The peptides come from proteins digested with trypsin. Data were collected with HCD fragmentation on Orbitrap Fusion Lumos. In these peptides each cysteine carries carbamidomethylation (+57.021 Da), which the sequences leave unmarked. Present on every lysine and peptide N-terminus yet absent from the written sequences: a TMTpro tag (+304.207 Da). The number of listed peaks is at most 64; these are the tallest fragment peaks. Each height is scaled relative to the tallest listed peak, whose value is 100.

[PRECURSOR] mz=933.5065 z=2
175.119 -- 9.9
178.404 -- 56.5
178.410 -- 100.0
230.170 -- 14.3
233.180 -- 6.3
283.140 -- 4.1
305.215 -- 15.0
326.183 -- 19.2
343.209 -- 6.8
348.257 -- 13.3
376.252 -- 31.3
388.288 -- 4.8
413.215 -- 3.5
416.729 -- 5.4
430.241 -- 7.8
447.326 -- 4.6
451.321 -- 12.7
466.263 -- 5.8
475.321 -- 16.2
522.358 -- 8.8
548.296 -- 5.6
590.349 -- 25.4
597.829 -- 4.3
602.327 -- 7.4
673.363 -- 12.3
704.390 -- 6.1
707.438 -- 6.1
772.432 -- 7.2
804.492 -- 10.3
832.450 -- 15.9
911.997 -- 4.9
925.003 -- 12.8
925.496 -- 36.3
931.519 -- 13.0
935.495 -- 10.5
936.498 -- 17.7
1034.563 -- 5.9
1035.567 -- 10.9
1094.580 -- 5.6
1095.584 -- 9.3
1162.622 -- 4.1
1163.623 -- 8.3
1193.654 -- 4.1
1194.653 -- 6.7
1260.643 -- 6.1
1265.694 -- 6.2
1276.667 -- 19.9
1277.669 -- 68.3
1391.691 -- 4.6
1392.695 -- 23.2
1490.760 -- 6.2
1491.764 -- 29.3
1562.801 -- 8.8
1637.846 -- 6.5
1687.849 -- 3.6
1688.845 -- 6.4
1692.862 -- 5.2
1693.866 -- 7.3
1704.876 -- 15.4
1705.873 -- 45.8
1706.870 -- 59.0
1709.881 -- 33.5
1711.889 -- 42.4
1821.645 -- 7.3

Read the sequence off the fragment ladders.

Precursor record: m/z 933.5065 | charge 2+ | neutral mass 1864.998 Da.

Beginning at water plus a proton (19.018), read the y ions from the C-terminus:
y1 175.119: +156.101 = R
y3 343.209: +168.090 = tentatively A + P, order unknown
y4 430.241: +87.032 = S
y6 602.327: +172.086 = tentatively A + T, order unknown
y7 673.363: +71.036 = A
y8 772.432: +99.069 = V
y9 935.495: +163.063 = Y
y10 1034.563: +99.068 = V
y11 1162.622: +128.059 = Q
y12 1276.667: +114.045 = N
y13 1391.691: +115.024 = D
y14 1490.760: +99.069 = V
Spacing between the final y ion and MH+: 375.25 = A with the terminal +304.21

From a start of one proton (1.007), the b ions read from the N-terminal end:
b1 376.252: +375.245 = A with the terminal +304.21
b2 475.321: +99.069 = V
b3 590.349: +115.028 = D
b4 704.390: +114.041 = N
b5 832.450: +128.060 = Q
b6 931.519: +99.069 = V
b7 1094.580: +163.061 = Y
b8 1193.654: +99.074 = V

Putting the steps together: AVDNQVYVA[172.086 Da]S[168.090 Da]R. This is not a full sequence.

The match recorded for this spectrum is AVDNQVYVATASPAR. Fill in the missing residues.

TA weighs 172.085, for the gap of 172.086.
PA weighs 168.090, for the gap of 168.090.
Whole peptide: calculated 1864.997 Da, measured 1864.998.

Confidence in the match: 99%
Fragment matches:
175.119,y1
305.215,whole tag
326.183,y3-NH3
343.209,y3
348.257,a1
376.252,b1
413.215,y4-NH3
430.241,y4
447.326,a2
475.321,b2
590.349,b3
602.327,y6
673.363,y7
704.390,b4
772.432,y8
832.450,b5
931.519,b6
935.495,y9
1034.563,y10
1094.580,b7
1162.622,y11
1193.654,b8
1276.667,y12
1391.691,y13
1490.760,y14